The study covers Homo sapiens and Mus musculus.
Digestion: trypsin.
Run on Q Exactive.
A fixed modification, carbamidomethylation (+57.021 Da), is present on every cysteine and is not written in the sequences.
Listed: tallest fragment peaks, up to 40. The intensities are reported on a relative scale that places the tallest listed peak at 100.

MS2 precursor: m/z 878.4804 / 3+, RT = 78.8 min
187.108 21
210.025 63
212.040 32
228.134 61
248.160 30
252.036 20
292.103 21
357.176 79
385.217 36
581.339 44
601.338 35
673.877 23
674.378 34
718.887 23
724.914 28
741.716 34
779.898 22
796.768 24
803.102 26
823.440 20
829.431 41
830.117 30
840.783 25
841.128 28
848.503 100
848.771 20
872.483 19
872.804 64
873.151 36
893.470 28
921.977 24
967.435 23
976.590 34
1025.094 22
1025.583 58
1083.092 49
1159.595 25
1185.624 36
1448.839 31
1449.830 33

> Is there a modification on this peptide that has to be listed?
No, none to report.

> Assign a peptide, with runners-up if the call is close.
LNEIDKESQKPFEVKGPLPVHTK - near certain

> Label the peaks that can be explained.
228.134: b2+; 248.160: y2+; 357.176: b3+; 385.217: y3+; 581.339: y5+; 724.914: y13++; 779.898: b13++; 829.431: b14++; 840.783: y22+++; 848.503: y8+; 872.483: precursor-H2O+++; 872.804: precursor-NH3+++; 893.470: b15++; 921.977: b16++; 976.590: y9+; 1025.094: y18++; 1185.624: b10+; 1448.839: y13+; 1449.830: y13+ isotope